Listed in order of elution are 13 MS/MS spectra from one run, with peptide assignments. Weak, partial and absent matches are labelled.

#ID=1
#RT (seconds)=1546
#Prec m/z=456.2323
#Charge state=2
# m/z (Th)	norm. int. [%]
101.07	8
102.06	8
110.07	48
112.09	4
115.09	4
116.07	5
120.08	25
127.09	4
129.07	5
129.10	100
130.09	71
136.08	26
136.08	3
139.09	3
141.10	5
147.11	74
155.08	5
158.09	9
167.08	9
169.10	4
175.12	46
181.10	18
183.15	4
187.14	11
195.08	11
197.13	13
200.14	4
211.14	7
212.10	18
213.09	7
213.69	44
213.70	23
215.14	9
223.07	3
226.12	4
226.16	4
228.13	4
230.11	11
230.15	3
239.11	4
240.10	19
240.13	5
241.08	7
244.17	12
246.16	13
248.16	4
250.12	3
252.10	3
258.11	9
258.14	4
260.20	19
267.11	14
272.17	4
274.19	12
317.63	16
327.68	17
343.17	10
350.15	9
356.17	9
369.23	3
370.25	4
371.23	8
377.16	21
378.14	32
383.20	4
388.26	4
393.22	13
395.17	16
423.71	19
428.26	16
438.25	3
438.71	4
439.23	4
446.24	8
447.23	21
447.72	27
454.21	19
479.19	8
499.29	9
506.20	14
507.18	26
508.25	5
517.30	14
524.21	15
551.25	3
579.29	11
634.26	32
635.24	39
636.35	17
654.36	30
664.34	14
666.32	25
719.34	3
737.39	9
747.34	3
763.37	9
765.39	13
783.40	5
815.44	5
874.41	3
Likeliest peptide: QEHEQIK
Certainty: secure, 99%
Order not shown by the fragments: none
Matched peaks: [(147.11, "y1"), (260.20, "y2"), (388.26, "y3"), (517.30, "y4"), (654.36, "y5"), (327.68, "y5^2+"), (783.40, "y6"), (258.11, "b2"), (395.17, "b3"), (524.21, "b4"), (129.10, "y1-H2O"), (130.09, "y1-NH3"), (370.25, "y3-H2O"), (371.23, "y3-NH3"), (499.29, "y4-H2O"), (636.35, "y5-H2O"), (765.39, "y6-H2O"), (383.20, "y6-H2O^2+"), (240.10, "b2-H2O"), (241.08, "b2-NH3"), (377.16, "b3-H2O"), (378.14, "b3-NH3"), (506.20, "b4-H2O"), (507.18, "b4-NH3"), (634.26, "b5-H2O"), (635.24, "b5-NH3"), (317.63, "b5-H2O^2+"), (747.34, "b6-H2O"), (101.07, "a1"), (230.11, "a2"), (447.23, "precursor-H2O^2+"), (447.72, "precursor-NH3^2+"), (239.11, "internal EH-CO"), (267.11, "internal EH"), (508.25, "internal HEQI"), (102.06, "imm(E)"), (110.07, "imm(H)")]

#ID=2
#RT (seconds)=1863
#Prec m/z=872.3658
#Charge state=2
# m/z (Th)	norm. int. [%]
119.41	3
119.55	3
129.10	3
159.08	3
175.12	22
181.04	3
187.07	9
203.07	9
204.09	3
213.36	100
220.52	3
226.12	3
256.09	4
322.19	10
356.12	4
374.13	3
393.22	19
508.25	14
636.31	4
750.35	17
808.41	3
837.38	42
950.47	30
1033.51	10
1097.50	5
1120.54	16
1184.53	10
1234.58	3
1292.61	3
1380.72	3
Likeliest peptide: ADSN[Deamidated]GNSM[Oxidation]LSNQDAFR
Certainty: favoured, 75%
Not ruled out: ADSNGN[Deamidated]SM[Oxidation]LSNQDAFR, outside chance, 10%
Matched peaks for the first candidate: [(175.12, "y1"), (322.19, "y2"), (393.22, "y3"), (508.25, "y4"), (636.31, "y5"), (750.35, "y6"), (837.38, "y7"), (950.47, "y8"), (1097.50, "y9"), (1184.53, "y10"), (187.07, "b2"), (1033.51, "y9-CH4SO"), (1120.54, "y10-CH4SO"), (1234.58, "y11-CH4SO"), (256.09, "b3-H2O"), (159.08, "a2"), (203.07, "internal DS"), (374.13, "internal SN[Deamidated]GN")]

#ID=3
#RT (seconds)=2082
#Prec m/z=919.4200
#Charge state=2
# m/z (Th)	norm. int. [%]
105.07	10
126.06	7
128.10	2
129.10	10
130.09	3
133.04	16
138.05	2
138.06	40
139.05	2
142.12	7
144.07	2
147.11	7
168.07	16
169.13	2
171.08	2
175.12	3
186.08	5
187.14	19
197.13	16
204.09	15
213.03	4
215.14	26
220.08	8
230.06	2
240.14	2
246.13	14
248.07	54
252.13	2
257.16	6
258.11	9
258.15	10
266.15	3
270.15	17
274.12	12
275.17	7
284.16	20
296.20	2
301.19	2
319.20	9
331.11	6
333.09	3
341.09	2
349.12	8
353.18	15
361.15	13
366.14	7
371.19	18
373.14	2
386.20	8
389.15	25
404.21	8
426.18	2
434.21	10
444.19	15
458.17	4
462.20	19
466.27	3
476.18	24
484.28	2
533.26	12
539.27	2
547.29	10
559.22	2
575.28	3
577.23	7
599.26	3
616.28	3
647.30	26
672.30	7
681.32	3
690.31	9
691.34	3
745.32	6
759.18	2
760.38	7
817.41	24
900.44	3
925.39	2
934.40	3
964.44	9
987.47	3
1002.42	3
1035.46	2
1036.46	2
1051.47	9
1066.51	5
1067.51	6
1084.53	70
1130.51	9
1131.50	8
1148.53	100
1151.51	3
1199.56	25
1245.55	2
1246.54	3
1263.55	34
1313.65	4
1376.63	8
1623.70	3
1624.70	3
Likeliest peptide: LTSC[Carbamidomethyl]IDPSM[Oxidation]GLNEEQK
Certainty: secure, 99%
Order not shown by the fragments: L1-T2, S3-C4
Matched peaks: [(147.11, "y1"), (275.17, "y2"), (404.21, "y3"), (533.26, "y4"), (647.30, "y5"), (760.38, "y6"), (817.41, "y7"), (964.44, "y8"), (1051.47, "y9"), (1148.53, "y10"), (1263.55, "y11"), (1376.63, "y12"), (1623.70, "y14"), (215.14, "b2"), (462.20, "b4"), (575.28, "b5"), (690.31, "b6"), (129.10, "y1-H2O"), (130.09, "y1-NH3"), (257.16, "y2-H2O"), (258.15, "y2-NH3"), (386.20, "y3-H2O"), (900.44, "y8-CH4SO"), (987.47, "y9-CH4SO"), (1084.53, "y10-CH4SO"), (1130.51, "y10-H2O"), (1131.50, "y10-NH3"), (1199.56, "y11-CH4SO"), (1245.55, "y11-H2O"), (1246.54, "y11-NH3"), (197.13, "b2-H2O"), (284.16, "b3-H2O"), (444.19, "b4-H2O"), (672.30, "b6-H2O"), (187.14, "a2"), (434.21, "a4"), (547.29, "a5"), (220.08, "internal SC[Carbamidomethyl]-CO"), (230.06, "internal SC[Carbamidomethyl]-H2O"), (246.13, "internal C[Carbamidomethyl]I-CO"), (248.07, "internal SC[Carbamidomethyl]"), (258.11, "internal EQ"), (274.12, "internal C[Carbamidomethyl]I"), (331.11, "internal TSC[Carbamidomethyl]-H2O"), (349.12, "internal TSC[Carbamidomethyl]"), (361.15, "internal SC[Carbamidomethyl]I"), (373.14, "internal NEE"), (389.15, "internal C[Carbamidomethyl]ID"), (476.18, "internal SC[Carbamidomethyl]ID"), (616.28, "internal PSM[Oxidation]GLN"), (133.04, "imm(C(cam))"), (1624.70, "y14 M+1")]

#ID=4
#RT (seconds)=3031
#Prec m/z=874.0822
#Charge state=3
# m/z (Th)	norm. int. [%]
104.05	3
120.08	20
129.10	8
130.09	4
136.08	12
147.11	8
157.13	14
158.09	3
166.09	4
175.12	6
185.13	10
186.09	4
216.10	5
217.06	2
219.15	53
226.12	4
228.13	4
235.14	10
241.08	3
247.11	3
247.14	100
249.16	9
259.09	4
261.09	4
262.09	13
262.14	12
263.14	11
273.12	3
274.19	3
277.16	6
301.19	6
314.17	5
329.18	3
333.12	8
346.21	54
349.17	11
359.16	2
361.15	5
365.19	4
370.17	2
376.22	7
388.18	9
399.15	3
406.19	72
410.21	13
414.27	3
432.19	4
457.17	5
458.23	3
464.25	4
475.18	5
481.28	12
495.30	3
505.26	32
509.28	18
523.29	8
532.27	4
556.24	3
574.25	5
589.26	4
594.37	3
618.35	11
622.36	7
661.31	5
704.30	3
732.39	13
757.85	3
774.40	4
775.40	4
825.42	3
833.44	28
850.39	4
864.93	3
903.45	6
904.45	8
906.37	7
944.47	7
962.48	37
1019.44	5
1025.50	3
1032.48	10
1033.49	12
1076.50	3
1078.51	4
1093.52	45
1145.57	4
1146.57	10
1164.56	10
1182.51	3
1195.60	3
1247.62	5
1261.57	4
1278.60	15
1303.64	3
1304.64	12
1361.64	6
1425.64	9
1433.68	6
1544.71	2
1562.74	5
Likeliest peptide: VFVYIN[Deamidated]SGSGAVM[Oxidation]NAMETNLVGSDK
Certainty: probable, 90%
Order not shown by the fragments: V1-F2, N6-G10, A11-V12
Matched peaks: [(147.11, "y1"), (262.14, "y2"), (349.17, "y3"), (406.19, "y4"), (505.26, "y5"), (618.35, "y6"), (732.39, "y7"), (833.44, "y8"), (962.48, "y9"), (1093.52, "y10"), (1164.56, "y11"), (1278.60, "y12"), (1425.64, "y13"), (247.14, "b2"), (346.21, "b3"), (509.28, "b4"), (622.36, "b5"), (1025.50, "b10"), (1195.60, "b12"), (129.10, "y1-H2O"), (130.09, "y1-NH3"), (166.09, "y3-H2O^2+"), (388.18, "y4-H2O"), (944.47, "y9-H2O"), (1076.50, "y10-NH3"), (1261.57, "y12-NH3"), (1361.64, "y13-CH4SO"), (219.15, "a2"), (481.28, "a4"), (594.37, "a5"), (158.09, "internal NA-CO"), (186.09, "internal NA"), (216.10, "internal TN"), (228.13, "internal NL"), (235.14, "internal VY-CO"), (247.11, "internal VM[Oxidation]"), (249.16, "internal YI-CO"), (261.09, "internal ME"), (262.09, "internal M[Oxidation]N"), (263.14, "internal VY"), (273.12, "internal GSGA"), (277.16, "internal YI"), (329.18, "internal TNL"), (333.12, "internal M[Oxidation]NA"), (359.16, "internal VGSD"), (361.15, "internal VM[Oxidation]N"), (376.22, "internal VYI"), (410.21, "internal FVY"), (432.19, "internal AVM[Oxidation]N"), (458.23, "internal ETNL"), (523.29, "internal FVYI"), (104.05, "imm(M)"), (120.08, "imm(F)"), (136.08, "imm(Y)")]

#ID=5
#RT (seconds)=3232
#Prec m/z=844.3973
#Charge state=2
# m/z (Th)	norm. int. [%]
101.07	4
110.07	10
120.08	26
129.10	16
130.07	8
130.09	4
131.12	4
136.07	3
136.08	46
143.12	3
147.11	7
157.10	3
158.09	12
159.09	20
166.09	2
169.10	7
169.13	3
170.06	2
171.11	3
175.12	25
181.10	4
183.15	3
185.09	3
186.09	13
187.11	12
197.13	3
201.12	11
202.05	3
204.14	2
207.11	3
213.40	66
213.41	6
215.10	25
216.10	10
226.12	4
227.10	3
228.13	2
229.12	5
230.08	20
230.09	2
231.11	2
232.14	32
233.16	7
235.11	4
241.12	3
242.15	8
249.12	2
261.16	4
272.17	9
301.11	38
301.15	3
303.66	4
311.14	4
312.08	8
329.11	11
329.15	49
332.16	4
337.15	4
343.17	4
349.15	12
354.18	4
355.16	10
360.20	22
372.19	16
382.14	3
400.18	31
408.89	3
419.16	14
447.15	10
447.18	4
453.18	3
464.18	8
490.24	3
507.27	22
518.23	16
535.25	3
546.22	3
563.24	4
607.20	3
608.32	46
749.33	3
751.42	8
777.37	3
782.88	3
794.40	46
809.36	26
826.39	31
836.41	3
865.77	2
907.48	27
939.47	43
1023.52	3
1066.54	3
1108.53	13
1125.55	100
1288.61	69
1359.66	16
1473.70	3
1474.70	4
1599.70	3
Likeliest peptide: VDNAYWLW[Dioxidation]TFQGR
Certainty: uncertain, 60%
Not ruled out: VDNAYW[Dioxidation]LWTFQGR, outside chance, 15%
Matched peaks for the first candidate: [(175.12, "y1"), (232.14, "y2"), (360.20, "y3"), (507.27, "y4"), (608.32, "y5"), (826.39, "y6"), (939.47, "y7"), (1125.55, "y8"), (1288.61, "y9"), (1359.66, "y10"), (1473.70, "y11"), (215.10, "b2"), (329.15, "b3"), (400.18, "b4"), (563.24, "b5"), (749.33, "b6"), (158.09, "y1-NH3"), (343.17, "y3-NH3"), (809.36, "y6-NH3"), (1108.53, "y8-NH3"), (311.14, "b3-H2O"), (546.22, "b5-NH3"), (187.11, "a2"), (301.15, "a3"), (372.19, "a4"), (535.25, "a5"), (186.09, "internal NA"), (207.11, "internal AY-CO"), (230.08, "internal DN"), (231.11, "internal TF-H2O"), (235.11, "internal AY"), (249.12, "internal TF"), (301.11, "internal DNA"), (332.16, "internal LW[Dioxidation]"), (349.15, "internal NAY"), (464.18, "internal DNAY"), (101.07, "imm(Q)"), (120.08, "imm(F)"), (136.08, "imm(Y)"), (159.09, "imm(W)"), (1474.70, "y11 M+1")]

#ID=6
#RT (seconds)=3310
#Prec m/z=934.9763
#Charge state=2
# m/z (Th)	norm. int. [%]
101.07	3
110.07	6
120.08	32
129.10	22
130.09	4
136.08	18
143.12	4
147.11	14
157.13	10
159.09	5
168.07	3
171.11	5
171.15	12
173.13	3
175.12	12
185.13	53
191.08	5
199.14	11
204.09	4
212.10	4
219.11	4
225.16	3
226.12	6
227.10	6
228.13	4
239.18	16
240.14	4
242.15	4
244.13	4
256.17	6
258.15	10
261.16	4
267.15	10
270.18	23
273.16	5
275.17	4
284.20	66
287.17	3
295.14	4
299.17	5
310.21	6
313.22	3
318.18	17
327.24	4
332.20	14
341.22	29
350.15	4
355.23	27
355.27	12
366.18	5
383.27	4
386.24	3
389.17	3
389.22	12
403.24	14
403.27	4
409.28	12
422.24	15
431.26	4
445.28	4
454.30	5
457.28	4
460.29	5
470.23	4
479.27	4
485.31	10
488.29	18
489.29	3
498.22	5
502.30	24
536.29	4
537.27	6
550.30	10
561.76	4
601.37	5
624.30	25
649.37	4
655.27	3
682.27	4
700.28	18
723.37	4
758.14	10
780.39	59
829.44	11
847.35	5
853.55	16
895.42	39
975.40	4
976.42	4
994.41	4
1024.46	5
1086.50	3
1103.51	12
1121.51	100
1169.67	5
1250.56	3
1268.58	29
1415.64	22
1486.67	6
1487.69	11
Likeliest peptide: IAVVAFFPEN[Deamidated]GVSDFQK
Certainty: secure, 99%
Order not shown by the fragments: I1-A2
Matched peaks: [(147.11, "y1"), (275.17, "y2"), (422.24, "y3"), (537.27, "y4"), (624.30, "y5"), (723.37, "y6"), (780.39, "y7"), (895.42, "y8"), (1024.46, "y9"), (1121.51, "y10"), (1268.58, "y11"), (1415.64, "y12"), (1486.67, "y13"), (185.13, "b2"), (284.20, "b3"), (383.27, "b4"), (454.30, "b5"), (601.37, "b6"), (129.10, "y1-H2O"), (130.09, "y1-NH3"), (258.15, "y2-NH3"), (1103.51, "y10-H2O"), (1250.56, "y11-H2O"), (157.13, "a2"), (355.27, "a4"), (143.12, "internal AV-CO"), (171.11, "internal AV"), (171.15, "internal VV-CO"), (199.14, "internal VV"), (219.11, "internal AF"), (226.12, "internal GVS-H2O"), (227.10, "internal PE"), (244.13, "internal GVS"), (267.15, "internal FF-CO"), (270.18, "internal AVV"), (295.14, "internal FF"), (318.18, "internal VAF"), (341.22, "internal AVVA"), (366.18, "internal AFF"), (498.22, "internal PEN[Deamidated]GV"), (101.07, "imm(Q)"), (120.08, "imm(F)")]

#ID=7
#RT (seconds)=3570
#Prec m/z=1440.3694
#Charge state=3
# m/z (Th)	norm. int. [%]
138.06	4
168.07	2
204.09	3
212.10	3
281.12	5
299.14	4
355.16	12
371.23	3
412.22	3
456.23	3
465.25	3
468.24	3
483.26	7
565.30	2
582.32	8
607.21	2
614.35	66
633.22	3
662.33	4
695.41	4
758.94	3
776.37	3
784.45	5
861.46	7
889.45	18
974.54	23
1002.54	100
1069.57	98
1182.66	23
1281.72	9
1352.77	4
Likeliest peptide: DRYNLNLLPGM[Oxidation]SEDGVEYDDLEPNSLAVIPGMGIPEQLK with an M+1 precursor
Certainty: favoured, 65%
Not ruled out: DRYNLNLLP[Oxidation]GMSEDGVEYDDLEPNSLAVIPGMGIPEQLK with an M+1 precursor, outside chance, 20%
Matched peaks for the first candidate: [(614.35, "y5"), (784.45, "y7"), (1069.57, "y10"), (1182.66, "y11"), (1281.72, "y12"), (1352.77, "y13"), (662.33, "b5"), (776.37, "b6"), (889.45, "b7"), (1002.54, "b8"), (371.23, "y3-NH3"), (861.46, "a7"), (974.54, "a8"), (212.10, "internal PN"), (281.12, "internal PNS-H2O"), (299.14, "internal PNS"), (355.16, "internal PEQ"), (412.22, "internal PNSL"), (456.23, "internal PGMGI"), (468.24, "internal IPEQ"), (483.26, "internal PNSLA"), (582.32, "internal PNSLAV"), (633.22, "internal PGM[Oxidation]SED")]

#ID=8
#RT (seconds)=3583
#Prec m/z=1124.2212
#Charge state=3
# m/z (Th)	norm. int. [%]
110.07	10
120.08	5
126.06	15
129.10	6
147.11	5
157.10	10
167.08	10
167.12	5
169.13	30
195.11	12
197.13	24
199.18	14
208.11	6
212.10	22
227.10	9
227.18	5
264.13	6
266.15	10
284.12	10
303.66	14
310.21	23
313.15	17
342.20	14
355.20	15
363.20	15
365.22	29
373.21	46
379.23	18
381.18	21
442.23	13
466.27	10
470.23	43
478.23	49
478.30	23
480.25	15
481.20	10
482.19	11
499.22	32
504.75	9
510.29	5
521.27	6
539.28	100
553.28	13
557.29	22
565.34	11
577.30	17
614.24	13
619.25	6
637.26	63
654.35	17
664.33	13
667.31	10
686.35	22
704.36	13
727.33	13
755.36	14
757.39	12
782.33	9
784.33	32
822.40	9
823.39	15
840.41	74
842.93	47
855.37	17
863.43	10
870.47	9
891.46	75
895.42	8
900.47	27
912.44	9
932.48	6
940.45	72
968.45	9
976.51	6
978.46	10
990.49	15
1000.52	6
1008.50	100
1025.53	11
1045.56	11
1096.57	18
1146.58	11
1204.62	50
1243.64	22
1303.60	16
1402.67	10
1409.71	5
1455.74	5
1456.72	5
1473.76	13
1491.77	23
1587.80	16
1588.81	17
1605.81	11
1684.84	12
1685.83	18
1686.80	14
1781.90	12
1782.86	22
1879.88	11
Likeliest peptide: ILDPNTGEPAPVLSSPPPADVSTFLAFPS[Phospho]PEK
Certainty: secure, 99%
Order not shown by the fragments: P4-T6, G7-E8, P9-A10, P11-V12, L13-S15, P16-D20, S22-F24, P28-S29, P30-E31
Matched peaks: [(147.11, "y1"), (373.21, "y3"), (637.26, "y5"), (784.33, "y6"), (855.37, "y7"), (968.45, "y8"), (1303.60, "y11"), (1402.67, "y12"), (1879.88, "y17"), (940.45, "y17^2+"), (227.18, "b2"), (342.20, "b3"), (654.35, "b6"), (840.41, "b8"), (1008.50, "b10"), (1204.62, "b12"), (1491.77, "b15"), (129.10, "y1-H2O"), (355.20, "y3-H2O"), (442.23, "y4-H3PO4"), (539.28, "y5-H3PO4"), (619.25, "y5-H2O"), (686.35, "y6-H3PO4"), (757.39, "y7-H3PO4"), (870.47, "y8-H3PO4"), (1587.80, "y15-H3PO4"), (1684.84, "y16-H3PO4"), (842.93, "y16-H3PO4^2+"), (1781.90, "y17-H3PO4"), (891.46, "y17-H3PO4^2+"), (822.40, "b8-H2O"), (823.39, "b8-NH3"), (990.49, "b10-H2O"), (1473.76, "b15-H2O"), (199.18, "a2"), (1685.83, "precursor^2+"), (167.12, "internal PP-CO"), (169.13, "internal PV-CO"), (195.11, "internal PP"), (197.13, "internal PV"), (212.10, "internal PN"), (227.10, "internal EP"), (266.15, "internal PAP"), (284.12, "internal GEP"), (310.21, "internal PVL"), (313.15, "internal PNT"), (363.20, "internal PPPA"), (365.22, "internal PAPV"), (381.18, "internal PPAD"), (470.23, "internal PADVS"), (478.23, "internal PPPAD"), (478.30, "internal PAPVL"), (480.25, "internal PPADV"), (499.22, "internal PNTGE"), (565.34, "internal PAPVLS"), (577.30, "internal PPPADV"), (120.08, "imm(F)"), (1588.81, "y15-H3PO4 M+1")]

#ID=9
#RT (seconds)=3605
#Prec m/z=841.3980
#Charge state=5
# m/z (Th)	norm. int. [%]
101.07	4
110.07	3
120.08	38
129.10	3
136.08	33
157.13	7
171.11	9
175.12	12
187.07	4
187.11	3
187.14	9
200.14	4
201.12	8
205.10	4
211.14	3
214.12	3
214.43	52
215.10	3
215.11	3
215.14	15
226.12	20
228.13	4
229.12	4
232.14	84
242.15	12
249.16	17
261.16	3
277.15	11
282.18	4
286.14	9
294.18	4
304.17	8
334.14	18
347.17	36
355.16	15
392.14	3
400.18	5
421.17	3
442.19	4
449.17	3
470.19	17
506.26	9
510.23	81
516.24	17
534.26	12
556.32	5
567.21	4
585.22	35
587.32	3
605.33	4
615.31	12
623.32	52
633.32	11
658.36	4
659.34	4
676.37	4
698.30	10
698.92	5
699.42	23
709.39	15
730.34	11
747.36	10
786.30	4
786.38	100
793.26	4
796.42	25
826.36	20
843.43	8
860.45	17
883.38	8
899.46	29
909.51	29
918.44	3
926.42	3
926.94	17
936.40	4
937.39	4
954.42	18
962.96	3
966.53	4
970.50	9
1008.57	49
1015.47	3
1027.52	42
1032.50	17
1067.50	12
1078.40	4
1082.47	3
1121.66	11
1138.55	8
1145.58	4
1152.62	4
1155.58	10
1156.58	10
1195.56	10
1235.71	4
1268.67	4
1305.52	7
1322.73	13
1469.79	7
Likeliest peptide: FGESIVNLGDIDNDGFEDVAIGAPQEDDLQGAIYIYN[Deamidated]GR with an M+2 precursor
Certainty: probable, 90%
Order not shown by the fragments: F1-G2, G9-D10, D12-A23, P24-D28
Matched peaks: [(175.12, "y1"), (232.14, "y2"), (347.17, "y3"), (510.23, "y4"), (623.32, "y5"), (786.38, "y6"), (899.46, "y7"), (970.50, "y8"), (1027.52, "y9"), (1155.58, "y10"), (1268.67, "y11"), (926.94, "y16^2+"), (205.10, "b2"), (334.14, "b3"), (421.17, "b4"), (534.26, "b5"), (633.32, "b6"), (747.36, "b7"), (860.45, "b8"), (1032.50, "b10"), (1145.58, "b11"), (215.11, "y2-NH3"), (1138.55, "y10-NH3"), (516.24, "b5-H2O"), (615.31, "b6-H2O"), (730.34, "b7-NH3"), (843.43, "b8-NH3"), (1015.47, "b10-NH3"), (506.26, "a5"), (605.33, "a6"), (171.11, "internal LG"), (187.07, "internal GE"), (187.11, "internal DV-CO"), (200.14, "internal NL-CO"), (201.12, "internal SI"), (214.12, "internal VN"), (215.10, "internal DV"), (226.12, "internal PQ"), (228.13, "internal NL"), (229.12, "internal DI"), (242.15, "internal LQ"), (249.16, "internal IY-CO"), (277.15, "internal IY"), (286.14, "internal LGD"), (355.16, "internal PQE"), (392.14, "internal FED"), (400.18, "internal NLGD"), (449.17, "internal DGFE"), (470.19, "internal PQED"), (585.22, "internal PQEDD"), (698.30, "internal PQEDDL"), (101.07, "imm(Q)"), (120.08, "imm(F)"), (136.08, "imm(Y)"), (1156.58, "y10 M+1")]

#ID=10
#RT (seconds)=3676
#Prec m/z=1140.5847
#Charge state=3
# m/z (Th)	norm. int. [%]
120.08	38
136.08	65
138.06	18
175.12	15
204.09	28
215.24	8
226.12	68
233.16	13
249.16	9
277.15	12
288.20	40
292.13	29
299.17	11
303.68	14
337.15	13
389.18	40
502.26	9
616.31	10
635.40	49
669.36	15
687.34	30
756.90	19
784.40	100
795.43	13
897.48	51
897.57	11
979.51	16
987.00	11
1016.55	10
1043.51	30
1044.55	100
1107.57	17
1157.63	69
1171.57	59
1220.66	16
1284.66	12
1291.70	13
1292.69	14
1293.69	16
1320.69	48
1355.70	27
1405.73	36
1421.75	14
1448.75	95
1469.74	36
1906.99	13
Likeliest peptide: GRDNIIDLFLYQPQYLNAIQTM[Oxidation]C[Carbamidomethyl]PHILR with an M+1 precursor
Certainty: secure, 98%
Order not shown by the fragments: G1-I6, P13-L16, T21-M22, P24-I26
Matched peaks: [(175.12, "y1"), (288.20, "y2"), (635.40, "y5"), (795.43, "y6"), (1043.51, "y8"), (1171.57, "y9"), (1284.66, "y10"), (1355.70, "y11"), (1469.74, "y12"), (669.36, "b6"), (784.40, "b7"), (897.48, "b8"), (1044.55, "b9"), (1157.63, "b10"), (1320.69, "b11"), (1448.75, "b12"), (979.51, "y8-CH4SO"), (1107.57, "y9-CH4SO"), (1220.66, "y10-CH4SO"), (1291.70, "y11-CH4SO"), (1405.73, "y12-CH4SO"), (1906.99, "y16-CH4SO"), (1016.55, "a9"), (226.12, "internal QP"), (249.16, "internal LY-CO"), (277.15, "internal LY"), (292.13, "internal YQ"), (299.17, "internal LNA"), (389.18, "internal YQP"), (502.26, "internal LYQP"), (616.31, "internal PQYLN"), (687.34, "internal PQYLNA"), (120.08, "imm(F)"), (136.08, "imm(Y)"), (1292.69, "y11-CH4SO M+1"), (1293.69, "y11-CH4SO M+2")]

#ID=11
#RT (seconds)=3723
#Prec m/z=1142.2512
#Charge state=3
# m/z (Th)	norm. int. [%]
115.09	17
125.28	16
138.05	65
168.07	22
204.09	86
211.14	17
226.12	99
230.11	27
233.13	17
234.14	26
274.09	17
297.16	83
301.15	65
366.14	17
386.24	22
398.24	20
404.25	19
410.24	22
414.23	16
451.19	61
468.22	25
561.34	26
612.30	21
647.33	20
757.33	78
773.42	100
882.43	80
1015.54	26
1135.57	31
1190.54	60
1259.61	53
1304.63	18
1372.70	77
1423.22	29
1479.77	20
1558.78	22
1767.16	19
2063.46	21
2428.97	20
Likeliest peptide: GNPQAITPEPFHHVVLQWLDEELPDLSVSR with an M+1 precursor
Certainty: uncertain, 60%
Matched peaks: [(561.34, "y5"), (773.42, "y7"), (1015.54, "y9"), (1259.61, "y11"), (1372.70, "y12"), (1558.78, "y13"), (468.22, "b5"), (451.19, "b5-NH3"), (1423.22, "b25-H2O^2+"), (297.16, "internal PQA"), (410.24, "internal PQAI"), (414.23, "internal QAIT")]

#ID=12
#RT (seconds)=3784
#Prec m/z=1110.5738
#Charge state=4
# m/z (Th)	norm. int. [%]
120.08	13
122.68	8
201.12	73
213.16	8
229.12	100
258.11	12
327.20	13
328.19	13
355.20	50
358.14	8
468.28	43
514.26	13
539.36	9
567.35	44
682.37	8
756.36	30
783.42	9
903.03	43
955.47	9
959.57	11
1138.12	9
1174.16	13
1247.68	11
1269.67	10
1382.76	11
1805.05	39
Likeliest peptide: DLVPTGVLVTNGDYDQEQFADN[Deamidated]QIPLLVIGTKLDQIHETK with an M+1 precursor
Certainty: uncertain, 45%
Not ruled out: DLVPTGVLVTN[Deamidated]GDYDQEQFADNQIPLLVIGTKLDQIHETK with an M+1 precursor, outside chance, 30%; DLVPTGVLVTNGDYDQEQFADNQ[Deamidated]IPLLVIGTKLDQIHETK with an M+1 precursor, outside chance, 5%
Matched peaks for the first candidate: [(514.26, "y4"), (1269.67, "y11"), (1382.76, "y12"), (1805.05, "y16"), (903.03, "y16^2+"), (959.57, "y17^2+"), (1174.16, "y21^2+"), (1247.68, "y22^2+"), (229.12, "b2"), (328.19, "b3"), (682.37, "b7"), (201.12, "a2"), (213.16, "internal LV"), (258.11, "internal QE"), (355.20, "internal VPTG"), (468.28, "internal PTGVL"), (567.35, "internal PTGVLV"), (120.08, "imm(F)")]

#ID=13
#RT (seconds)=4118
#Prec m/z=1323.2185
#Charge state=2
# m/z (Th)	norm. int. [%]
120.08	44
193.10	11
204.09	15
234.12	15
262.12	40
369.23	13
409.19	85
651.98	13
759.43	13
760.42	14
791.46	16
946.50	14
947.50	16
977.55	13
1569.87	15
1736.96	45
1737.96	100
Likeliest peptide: NFFLQSGLPAPVLAEIWALSDLNK with an M+2 precursor
Certainty: uncertain, 60%
Matched peaks: [(760.42, "y7"), (946.50, "y8"), (1736.96, "y16"), (262.12, "b2"), (409.19, "b3"), (234.12, "a2"), (120.08, "imm(F)"), (947.50, "y8 M+1"), (1737.96, "y16 M+1")]

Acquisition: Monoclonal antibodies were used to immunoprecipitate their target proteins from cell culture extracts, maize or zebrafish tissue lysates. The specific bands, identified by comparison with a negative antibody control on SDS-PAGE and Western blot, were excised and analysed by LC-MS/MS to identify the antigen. Recorded for this sample: material: SDS-PAGE gel band of immunoprecipitate; treatment: immunoprecipitation with monoclonal antibody; extract: antibody pull-down, in-gel digest. The enzyme used for digestion was trypsin. MS2 fragmentation method: HCD.